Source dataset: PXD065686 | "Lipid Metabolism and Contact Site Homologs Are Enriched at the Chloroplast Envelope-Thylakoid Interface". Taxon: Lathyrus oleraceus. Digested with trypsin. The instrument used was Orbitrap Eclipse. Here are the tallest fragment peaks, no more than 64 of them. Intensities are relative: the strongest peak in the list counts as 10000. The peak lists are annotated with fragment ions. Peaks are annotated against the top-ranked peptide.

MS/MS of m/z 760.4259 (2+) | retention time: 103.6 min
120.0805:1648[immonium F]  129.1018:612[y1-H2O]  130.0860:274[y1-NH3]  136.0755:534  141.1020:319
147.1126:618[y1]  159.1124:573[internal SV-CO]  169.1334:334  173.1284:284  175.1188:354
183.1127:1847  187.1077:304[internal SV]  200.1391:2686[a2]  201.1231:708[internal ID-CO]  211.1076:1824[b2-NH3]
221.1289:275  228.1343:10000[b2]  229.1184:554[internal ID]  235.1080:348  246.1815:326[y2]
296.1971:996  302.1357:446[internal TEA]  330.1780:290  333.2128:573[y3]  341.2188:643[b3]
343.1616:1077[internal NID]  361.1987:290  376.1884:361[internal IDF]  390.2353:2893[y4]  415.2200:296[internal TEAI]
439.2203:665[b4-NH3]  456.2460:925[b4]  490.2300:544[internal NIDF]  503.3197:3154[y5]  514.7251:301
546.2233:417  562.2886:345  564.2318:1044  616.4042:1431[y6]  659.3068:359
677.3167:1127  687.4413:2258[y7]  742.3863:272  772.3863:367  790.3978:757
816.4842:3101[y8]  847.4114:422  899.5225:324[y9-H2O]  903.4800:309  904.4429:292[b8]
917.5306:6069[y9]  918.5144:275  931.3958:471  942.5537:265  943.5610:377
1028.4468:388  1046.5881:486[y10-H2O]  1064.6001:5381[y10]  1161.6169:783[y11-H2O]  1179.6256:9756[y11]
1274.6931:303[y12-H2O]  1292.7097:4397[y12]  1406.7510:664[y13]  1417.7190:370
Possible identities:
- INIDFTEAILGSVK - 0.99
Modifications: none | Molecular formula: C69H114N16O22 | Monoisotopic mass: 1518.8294 Da | Error: +5.2 ppm | Bond coverage: 13 of 13 | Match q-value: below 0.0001 | From protein: Uncharacterized protein (KIW84_010786, A0A9D4YN09) | Organism: Pisum sativum | Measured neutral mass: 1518.837 Da